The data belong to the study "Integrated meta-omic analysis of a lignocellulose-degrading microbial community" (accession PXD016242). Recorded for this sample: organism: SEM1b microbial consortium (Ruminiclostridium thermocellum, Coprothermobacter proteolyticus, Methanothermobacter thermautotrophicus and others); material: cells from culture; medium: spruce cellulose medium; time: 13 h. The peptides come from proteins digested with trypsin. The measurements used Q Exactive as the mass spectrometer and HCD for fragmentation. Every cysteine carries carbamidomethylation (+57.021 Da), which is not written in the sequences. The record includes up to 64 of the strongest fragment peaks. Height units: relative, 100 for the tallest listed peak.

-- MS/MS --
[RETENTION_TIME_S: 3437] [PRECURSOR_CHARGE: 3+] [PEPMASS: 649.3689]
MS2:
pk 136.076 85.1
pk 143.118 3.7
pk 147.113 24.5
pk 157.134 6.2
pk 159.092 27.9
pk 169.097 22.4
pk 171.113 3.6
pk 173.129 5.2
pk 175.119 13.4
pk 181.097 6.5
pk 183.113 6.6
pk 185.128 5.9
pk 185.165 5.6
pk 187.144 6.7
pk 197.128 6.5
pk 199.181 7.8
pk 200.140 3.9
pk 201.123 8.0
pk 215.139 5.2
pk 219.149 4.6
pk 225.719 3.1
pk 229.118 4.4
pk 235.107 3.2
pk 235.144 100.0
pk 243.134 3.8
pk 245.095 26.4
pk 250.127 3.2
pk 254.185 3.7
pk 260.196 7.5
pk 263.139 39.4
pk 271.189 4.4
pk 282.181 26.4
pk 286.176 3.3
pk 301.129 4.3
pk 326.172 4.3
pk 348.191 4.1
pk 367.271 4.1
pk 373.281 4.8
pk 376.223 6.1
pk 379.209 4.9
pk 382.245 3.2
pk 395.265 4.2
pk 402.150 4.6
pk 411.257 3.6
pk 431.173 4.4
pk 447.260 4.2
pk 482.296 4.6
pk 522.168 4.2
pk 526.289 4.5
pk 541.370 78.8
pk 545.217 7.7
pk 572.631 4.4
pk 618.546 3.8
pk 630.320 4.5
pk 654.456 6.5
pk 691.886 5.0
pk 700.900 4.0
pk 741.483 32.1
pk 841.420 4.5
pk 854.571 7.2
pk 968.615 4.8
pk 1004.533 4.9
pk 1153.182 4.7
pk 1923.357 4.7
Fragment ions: 136.076 (immonium Y) | 147.113 (y1) | 157.134 (int IA-CO) | 159.092 (immonium W) | 169.097 (int PA) | 173.129 (int LS-CO) | 183.113 (int LS-H2O) | 185.128 (int IA) | 187.144 (y3 2+) | 201.123 (int LS) | 235.144 (a2) | 245.095 (int PM[Oxidation]) | 260.196 (y2) | 263.139 (b2) | 271.189 (y5 2+) | 282.181 (int IPA) | 286.176 (int IAT) | 301.129 (int WN) | 373.281 (y3) | 376.223 (b3) | 395.265 (int IPAI) | 411.257 (int LSIP) | 431.173 (int PM[Oxidation]W) | 447.260 (b4) | 541.370 (y5) | 545.217 (int PM[Oxidation]WN) | 654.456 (y6) | 741.483 (y7) | 854.571 (y8) | 968.615 (y9)
Best match: YVIATPM[Oxidation]WNLSIPAILK
Posterior probability: 99%
Mods: oxidation on M7
Formula: C93H148N20O23S
Mass error: +5.2 ppm
Backbone bonds with an ion: 11 of 16
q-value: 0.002
From protein: FMN-dependent NADH:quinone oxidoreductase (azoR, B5Y659)
Position in protein: 86-102
Stretches of unproven order: Y1-V2, T5-W8, P13-A14